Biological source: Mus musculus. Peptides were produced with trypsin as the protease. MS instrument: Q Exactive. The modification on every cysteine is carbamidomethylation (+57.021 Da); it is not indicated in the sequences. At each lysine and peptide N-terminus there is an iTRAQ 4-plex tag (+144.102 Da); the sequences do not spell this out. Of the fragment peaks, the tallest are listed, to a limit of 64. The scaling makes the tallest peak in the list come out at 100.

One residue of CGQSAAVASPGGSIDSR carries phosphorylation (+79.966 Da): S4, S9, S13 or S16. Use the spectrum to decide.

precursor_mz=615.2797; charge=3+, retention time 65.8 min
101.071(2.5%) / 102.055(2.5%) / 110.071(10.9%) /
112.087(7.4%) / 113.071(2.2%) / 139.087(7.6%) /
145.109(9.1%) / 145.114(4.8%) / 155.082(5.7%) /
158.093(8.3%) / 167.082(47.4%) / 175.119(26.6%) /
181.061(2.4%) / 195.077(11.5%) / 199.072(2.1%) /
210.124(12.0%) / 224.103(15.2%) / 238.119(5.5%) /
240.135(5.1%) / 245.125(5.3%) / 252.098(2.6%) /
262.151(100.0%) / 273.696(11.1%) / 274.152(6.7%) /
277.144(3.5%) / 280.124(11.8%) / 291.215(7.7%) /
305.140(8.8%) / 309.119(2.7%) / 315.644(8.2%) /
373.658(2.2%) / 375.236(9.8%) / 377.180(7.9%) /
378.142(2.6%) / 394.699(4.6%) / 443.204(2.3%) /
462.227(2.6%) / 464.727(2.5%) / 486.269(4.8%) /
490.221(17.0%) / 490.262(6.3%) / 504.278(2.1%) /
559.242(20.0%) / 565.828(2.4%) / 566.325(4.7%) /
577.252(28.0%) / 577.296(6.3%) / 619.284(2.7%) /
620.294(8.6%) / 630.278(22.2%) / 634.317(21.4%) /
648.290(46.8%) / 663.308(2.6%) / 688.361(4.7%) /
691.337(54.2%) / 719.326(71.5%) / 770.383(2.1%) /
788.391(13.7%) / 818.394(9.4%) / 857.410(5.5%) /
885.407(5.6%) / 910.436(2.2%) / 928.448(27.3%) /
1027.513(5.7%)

It sits on S9: CGQSAAVAS[Phospho]PGGSIDSR. Evidence: y6 at 634.317, y7 at 691.337 and y8 at 788.391. Fits S9. Does not fit S13. Ion(s) b4 at 577.252, b5 at 648.290 and b6 at 719.326: match for S9, no match for S4. Checked against y2 at 262.151, y6 at 634.317 and y7 at 691.337: S9 fits, no fit for S16.

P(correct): 0.99
What each peak is:
  262.151 y2
  719.326 b6
  691.337 y7
  648.290 b5
  577.252 b4
  928.448 y10-H3PO4
  175.119 y1
  630.278 b5-H2O
  634.317 y6
  559.242 b4-H2O
  490.221 b3
  788.391 y8
  818.394 b7
  145.109 tag ion
  305.140 b1
  620.294 a5
  158.093 y1-NH3
  377.180 y3
  112.087 Imm-R-NH3
  577.296 y5
  490.262 y4
  155.082 int PG
  1027.513 y11-H3PO4
  857.410 y9-H3PO4
  245.125 y2-NH3
  394.699 y8++
  277.144 a1
  462.227 a3
  101.071 Imm-Q
  464.727 y10-H3PO4++
  770.383 y8-H2O